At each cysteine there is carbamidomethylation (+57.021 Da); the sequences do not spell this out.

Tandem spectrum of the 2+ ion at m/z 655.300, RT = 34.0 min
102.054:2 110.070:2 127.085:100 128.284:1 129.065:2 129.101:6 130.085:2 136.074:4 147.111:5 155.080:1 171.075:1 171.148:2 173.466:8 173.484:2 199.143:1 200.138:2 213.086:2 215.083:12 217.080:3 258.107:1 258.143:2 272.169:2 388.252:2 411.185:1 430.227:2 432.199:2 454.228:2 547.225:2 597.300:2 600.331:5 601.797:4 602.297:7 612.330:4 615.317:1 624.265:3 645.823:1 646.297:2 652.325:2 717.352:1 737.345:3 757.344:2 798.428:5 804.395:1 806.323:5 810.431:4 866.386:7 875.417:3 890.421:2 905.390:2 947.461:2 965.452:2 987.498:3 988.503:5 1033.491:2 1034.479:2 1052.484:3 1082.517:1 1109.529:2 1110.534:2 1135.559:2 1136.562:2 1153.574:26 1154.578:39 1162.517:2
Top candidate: AGESVEITCSEK (0.90)
Share of listed intensity explained: 13%; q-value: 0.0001; Source protein: Complement factor H (H4Q32_027132, A0ABQ8L387); Species: Labeo rohita; Neutral mass: 1308.585 Da; Order taken from the database: A1-G2, T8-E11
Labelled peaks:
866.386 → y7
129.101 → y1-H2O
147.111 → y1
624.265 → y5
1052.484 → y9
737.345 → y6
965.452 → y8
258.143 → y2-H2O
130.085 → y1-NH3
102.054 → imm(E)
129.065 → b2
1034.479 → y9-H2O
646.297 → precursor-H2O++
258.107 → b3

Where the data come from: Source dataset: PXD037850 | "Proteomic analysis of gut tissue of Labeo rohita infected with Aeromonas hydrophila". The biological material was derived from Labeo rohita. Sample conditions: material: intestine tissue; treatment: vehicle (PBS injection); time: 48 hours post infection. Peptides were produced with trypsin as the protease. These are HCD spectra acquired on Orbitrap Fusion.